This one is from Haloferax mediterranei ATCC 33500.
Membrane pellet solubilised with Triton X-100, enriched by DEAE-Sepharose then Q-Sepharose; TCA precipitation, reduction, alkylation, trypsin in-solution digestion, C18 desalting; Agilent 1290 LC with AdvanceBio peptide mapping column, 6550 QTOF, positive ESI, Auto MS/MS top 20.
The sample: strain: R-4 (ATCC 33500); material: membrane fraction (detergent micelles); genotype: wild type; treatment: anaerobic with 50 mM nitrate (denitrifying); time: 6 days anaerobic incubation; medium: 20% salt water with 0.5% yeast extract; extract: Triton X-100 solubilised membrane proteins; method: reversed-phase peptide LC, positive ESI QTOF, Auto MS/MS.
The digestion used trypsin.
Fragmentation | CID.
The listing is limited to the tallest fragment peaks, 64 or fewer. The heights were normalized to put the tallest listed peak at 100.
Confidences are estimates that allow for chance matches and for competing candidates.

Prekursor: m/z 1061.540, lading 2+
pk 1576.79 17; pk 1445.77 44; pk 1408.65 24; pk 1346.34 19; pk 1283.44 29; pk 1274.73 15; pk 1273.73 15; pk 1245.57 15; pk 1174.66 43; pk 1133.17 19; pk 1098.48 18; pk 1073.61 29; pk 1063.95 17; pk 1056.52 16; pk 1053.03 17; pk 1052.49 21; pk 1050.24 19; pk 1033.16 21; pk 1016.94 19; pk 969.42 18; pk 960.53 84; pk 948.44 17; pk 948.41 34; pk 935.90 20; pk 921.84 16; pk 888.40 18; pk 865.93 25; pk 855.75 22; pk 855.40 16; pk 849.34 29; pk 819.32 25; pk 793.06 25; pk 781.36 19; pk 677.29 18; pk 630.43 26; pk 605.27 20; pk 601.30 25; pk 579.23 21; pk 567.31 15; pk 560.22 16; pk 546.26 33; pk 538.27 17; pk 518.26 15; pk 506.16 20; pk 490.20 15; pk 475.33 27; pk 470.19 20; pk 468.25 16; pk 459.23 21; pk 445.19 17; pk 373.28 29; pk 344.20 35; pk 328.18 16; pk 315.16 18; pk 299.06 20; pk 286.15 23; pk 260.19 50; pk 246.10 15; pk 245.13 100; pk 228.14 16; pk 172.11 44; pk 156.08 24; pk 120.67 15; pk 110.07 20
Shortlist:
1. MLVDSMGDVTITNDGVTILK 0.99
Mods: none | Calculated monoisotopic mass: 2121.0697 Da | Matched intensity: 41% | Bond coverage: 11 of 19 | Precursor neutral mass: 2121.065 Da | Order not fixed by the main ion series: M1-L2, G7-D8, T12-T17, L19-K20
Assignments: 245.13 b2, 960.53 y9, 260.19 y2, 1445.77 y14, 1174.66 y11, 344.20 b3, 948.41 b9, 546.26 b5, 1073.61 y10, 849.34 b8, 373.28 y3, 459.23 b4, 677.29 b6, 1053.03 prec-NH3++, 1576.79 y15, 328.18 internal-LVD, 1274.73 y12 iso1, 1245.57 b12-H2O, 1273.73 y12